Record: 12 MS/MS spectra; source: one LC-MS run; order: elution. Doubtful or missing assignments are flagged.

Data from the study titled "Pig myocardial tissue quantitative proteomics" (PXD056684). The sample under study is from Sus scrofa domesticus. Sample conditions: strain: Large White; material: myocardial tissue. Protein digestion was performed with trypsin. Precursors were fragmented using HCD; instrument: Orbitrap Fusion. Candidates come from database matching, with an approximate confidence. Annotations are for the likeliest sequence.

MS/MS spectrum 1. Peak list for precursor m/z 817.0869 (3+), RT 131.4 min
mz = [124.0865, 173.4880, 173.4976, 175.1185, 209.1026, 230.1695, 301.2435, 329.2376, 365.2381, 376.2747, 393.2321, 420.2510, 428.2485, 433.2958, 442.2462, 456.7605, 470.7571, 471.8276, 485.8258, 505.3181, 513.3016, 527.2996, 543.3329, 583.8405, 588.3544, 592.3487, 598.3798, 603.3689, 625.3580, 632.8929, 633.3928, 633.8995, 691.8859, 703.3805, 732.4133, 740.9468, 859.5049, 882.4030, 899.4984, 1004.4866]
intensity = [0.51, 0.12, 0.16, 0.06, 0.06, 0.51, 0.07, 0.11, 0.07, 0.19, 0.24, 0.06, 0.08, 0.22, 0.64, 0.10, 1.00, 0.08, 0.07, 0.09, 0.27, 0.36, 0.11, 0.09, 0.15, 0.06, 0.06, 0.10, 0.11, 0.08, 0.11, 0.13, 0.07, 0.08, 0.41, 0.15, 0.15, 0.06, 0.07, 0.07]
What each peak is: no ion series assigned
Candidate: no confident match

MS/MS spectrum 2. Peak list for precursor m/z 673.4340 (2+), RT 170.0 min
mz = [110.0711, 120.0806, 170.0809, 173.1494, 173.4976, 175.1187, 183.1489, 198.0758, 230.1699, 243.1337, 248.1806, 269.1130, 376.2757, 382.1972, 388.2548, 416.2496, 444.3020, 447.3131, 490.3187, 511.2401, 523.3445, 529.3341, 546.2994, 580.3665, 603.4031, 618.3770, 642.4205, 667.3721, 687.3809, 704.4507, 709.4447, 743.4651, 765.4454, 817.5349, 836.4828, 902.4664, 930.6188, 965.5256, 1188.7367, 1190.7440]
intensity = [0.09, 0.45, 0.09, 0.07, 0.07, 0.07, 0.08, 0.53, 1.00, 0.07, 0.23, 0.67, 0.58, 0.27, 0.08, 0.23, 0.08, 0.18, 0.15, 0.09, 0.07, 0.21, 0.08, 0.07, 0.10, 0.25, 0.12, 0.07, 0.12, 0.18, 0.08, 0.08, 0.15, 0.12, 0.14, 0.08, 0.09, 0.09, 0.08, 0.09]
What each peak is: 230.1699 is intact tag | 376.2757 is y1 | 388.2548 is a1 | 416.2496 is b1 | 490.3187 is y2 | 529.3341 is b2 | 603.4031 is y3 | 642.4205 is b3 | 704.4507 is y4 | 743.4651 is b4 | 817.5349 is y5 | 930.6188 is y6
Candidate: (+229.16)-WLITLNK(+229.16) (prob. 95%)
Modified residues: a TMT 6/10/11-plex tag on the N-terminus and a TMT 6/10/11-plex tag on K7; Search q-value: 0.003

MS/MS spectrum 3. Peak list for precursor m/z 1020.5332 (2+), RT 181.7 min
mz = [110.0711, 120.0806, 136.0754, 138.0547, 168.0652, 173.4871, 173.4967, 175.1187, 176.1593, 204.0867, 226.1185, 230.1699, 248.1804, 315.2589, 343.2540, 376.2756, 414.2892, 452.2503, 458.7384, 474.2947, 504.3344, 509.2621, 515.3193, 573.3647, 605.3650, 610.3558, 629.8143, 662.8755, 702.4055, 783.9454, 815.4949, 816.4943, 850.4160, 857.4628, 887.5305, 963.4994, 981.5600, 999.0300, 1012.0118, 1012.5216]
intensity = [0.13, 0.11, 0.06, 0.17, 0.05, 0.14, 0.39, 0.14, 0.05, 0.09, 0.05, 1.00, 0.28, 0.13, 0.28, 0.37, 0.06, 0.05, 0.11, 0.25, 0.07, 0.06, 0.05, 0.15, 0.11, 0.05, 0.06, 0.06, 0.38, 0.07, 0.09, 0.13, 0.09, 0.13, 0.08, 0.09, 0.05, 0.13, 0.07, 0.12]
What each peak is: no ion series assigned
Candidate: unknown

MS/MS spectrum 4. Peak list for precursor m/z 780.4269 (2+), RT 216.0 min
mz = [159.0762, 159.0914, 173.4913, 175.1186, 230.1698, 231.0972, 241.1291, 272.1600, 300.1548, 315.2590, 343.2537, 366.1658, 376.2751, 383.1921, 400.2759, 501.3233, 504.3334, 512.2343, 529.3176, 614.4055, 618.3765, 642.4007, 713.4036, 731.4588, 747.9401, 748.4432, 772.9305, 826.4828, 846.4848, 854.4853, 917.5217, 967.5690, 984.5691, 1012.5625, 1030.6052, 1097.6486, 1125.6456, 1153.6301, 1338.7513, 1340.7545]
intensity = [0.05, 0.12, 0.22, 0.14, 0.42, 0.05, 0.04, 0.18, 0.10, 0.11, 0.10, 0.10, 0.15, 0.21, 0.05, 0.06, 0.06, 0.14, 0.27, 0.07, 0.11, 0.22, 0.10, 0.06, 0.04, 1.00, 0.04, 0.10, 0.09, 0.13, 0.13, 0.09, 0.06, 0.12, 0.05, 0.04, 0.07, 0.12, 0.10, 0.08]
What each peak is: no ion series assigned
Candidate: none found

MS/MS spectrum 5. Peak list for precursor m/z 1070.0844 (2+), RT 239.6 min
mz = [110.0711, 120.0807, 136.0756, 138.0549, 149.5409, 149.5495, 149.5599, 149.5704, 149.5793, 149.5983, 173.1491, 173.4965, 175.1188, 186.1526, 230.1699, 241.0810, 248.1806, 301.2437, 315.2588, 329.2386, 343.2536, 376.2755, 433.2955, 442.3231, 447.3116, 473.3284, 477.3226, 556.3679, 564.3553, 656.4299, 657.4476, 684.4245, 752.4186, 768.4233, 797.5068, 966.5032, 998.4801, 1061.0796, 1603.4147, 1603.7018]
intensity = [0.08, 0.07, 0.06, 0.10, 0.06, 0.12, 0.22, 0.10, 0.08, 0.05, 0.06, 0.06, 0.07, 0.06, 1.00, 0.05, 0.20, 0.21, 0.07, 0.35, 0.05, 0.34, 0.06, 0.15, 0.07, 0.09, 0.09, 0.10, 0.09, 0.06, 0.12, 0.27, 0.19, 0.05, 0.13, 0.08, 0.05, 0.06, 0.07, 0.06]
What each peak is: no ion series assigned
Candidate: no reliable match
Some peaks fit a peptide that may have been co-isolated: (+229.16)-VINQILTEMDGMSTK(+229.16), 2+, precursor 1069.59. Ions: 376.2755 is y1 | 442.3231 is b2 | 477.3226 is y2 | 556.3679 is b3 | 564.3553 is y3 | 684.4245 is b4 | 752.4186 is y5 | 797.5068 is b5 | 998.4801 is y7

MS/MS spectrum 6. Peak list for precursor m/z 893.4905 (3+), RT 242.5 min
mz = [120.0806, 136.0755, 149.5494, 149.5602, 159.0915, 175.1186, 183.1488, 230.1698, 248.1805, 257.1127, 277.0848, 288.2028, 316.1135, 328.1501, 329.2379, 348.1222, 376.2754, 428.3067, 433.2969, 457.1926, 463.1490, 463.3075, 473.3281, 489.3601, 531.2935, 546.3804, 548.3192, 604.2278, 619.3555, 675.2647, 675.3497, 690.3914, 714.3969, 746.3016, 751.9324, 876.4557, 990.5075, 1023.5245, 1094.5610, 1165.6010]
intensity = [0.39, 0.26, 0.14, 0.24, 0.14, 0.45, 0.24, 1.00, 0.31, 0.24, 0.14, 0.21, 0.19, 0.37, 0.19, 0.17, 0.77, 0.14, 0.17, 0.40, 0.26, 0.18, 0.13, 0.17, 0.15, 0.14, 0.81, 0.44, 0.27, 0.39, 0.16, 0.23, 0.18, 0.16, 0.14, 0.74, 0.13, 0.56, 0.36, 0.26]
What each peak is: no ion series assigned
Candidate: no reliable match

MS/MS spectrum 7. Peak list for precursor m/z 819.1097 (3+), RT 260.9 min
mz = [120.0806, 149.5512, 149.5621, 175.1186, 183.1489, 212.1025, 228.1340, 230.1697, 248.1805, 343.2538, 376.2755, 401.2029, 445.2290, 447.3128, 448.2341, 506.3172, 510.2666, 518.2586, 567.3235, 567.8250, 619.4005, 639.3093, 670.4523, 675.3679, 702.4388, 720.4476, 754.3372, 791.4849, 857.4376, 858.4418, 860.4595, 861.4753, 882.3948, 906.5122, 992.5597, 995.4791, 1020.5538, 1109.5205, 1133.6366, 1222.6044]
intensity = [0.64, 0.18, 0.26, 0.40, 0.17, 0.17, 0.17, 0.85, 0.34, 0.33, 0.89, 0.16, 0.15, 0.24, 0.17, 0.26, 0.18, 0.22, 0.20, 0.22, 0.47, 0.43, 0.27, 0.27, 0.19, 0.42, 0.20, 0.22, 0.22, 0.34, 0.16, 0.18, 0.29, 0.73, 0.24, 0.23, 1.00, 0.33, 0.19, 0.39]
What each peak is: no ion series assigned
Candidate: unknown
Some peaks fit a peptide that may have been co-isolated: (+229.16)-IYLTADNLVLNLQDESFTR, 3+, precursor 818.77. Ions: 175.1186 is y1 | 506.3172 is b2 | 510.2666 is y4 | 619.4005 is b3 | 639.3093 is y5 | 720.4476 is b4 | 754.3372 is y6 | 791.4849 is b5 | 882.3948 is y7 | 906.5122 is b6 | 995.4791 is y8 | 1020.5538 is b7 | 1109.5205 is y9 | 1133.6366 is b8 | 1222.6044 is y10

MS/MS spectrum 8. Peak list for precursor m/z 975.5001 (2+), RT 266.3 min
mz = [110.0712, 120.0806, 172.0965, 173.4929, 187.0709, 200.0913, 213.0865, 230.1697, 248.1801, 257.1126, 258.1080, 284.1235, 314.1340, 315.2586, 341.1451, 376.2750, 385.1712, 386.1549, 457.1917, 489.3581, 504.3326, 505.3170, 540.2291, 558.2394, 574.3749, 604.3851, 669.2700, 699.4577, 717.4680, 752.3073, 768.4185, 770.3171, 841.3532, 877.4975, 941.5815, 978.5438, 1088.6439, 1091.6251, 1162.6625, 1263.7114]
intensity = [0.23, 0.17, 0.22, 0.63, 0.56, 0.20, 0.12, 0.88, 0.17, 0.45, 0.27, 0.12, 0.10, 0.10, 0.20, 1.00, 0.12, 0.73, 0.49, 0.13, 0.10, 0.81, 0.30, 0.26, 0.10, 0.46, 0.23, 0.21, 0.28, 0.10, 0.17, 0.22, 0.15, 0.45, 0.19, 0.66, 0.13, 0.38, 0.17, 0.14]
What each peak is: no ion series assigned
Candidate: unassigned

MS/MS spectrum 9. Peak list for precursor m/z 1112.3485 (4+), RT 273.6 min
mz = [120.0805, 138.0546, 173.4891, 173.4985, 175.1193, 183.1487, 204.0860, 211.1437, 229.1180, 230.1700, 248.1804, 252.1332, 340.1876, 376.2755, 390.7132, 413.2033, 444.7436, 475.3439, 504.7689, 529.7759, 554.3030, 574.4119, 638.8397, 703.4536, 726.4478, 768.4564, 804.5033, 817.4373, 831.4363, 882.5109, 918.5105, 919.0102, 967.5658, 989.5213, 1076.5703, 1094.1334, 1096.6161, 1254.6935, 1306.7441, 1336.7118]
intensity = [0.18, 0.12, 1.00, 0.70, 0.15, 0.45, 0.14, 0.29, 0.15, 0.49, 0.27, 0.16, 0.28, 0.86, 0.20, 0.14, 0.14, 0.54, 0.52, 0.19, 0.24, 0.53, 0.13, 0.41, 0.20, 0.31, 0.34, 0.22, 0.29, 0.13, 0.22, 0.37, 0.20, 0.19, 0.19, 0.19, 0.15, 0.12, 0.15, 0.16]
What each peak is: no ion series assigned
Candidate: unidentified

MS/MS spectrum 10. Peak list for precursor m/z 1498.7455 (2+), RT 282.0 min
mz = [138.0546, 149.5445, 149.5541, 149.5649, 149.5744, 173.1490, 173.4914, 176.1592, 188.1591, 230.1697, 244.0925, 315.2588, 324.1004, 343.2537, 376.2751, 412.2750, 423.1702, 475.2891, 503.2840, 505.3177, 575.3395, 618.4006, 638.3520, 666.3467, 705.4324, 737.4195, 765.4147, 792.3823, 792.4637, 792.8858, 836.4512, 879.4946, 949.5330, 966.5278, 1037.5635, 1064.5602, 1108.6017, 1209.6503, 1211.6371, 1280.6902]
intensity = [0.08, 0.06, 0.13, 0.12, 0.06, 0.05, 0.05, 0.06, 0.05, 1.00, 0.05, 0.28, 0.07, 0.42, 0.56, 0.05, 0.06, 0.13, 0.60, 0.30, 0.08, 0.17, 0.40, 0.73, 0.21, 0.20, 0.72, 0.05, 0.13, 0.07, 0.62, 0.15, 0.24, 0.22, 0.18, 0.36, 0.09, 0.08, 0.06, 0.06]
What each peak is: no ion series assigned
Candidate: unknown

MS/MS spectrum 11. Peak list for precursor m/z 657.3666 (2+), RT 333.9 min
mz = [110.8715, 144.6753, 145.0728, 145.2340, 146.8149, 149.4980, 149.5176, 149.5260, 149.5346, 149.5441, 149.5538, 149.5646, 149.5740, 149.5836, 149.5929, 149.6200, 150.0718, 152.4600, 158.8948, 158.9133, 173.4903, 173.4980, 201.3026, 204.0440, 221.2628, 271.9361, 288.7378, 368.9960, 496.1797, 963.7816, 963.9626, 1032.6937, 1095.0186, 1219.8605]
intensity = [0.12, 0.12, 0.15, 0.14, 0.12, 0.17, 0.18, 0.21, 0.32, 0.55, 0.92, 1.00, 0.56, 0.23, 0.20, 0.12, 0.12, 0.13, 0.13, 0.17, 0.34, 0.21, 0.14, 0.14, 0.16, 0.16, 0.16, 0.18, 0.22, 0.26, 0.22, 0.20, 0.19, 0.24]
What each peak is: no ion series assigned
Candidate: unidentified

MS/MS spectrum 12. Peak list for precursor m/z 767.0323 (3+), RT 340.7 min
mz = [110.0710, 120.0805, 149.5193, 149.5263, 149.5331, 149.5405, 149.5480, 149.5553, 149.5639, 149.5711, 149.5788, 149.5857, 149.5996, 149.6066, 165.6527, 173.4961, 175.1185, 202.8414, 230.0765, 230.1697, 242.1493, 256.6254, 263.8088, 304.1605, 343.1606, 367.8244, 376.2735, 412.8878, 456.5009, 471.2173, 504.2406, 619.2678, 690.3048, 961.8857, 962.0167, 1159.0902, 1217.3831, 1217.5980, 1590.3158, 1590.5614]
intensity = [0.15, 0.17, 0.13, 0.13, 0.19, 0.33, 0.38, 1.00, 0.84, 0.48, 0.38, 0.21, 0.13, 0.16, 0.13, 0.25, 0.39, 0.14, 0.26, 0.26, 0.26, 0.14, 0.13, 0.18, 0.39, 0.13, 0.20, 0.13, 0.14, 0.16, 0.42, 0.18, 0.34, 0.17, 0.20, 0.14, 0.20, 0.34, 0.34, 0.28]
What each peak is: no ion series assigned
Candidate: unassigned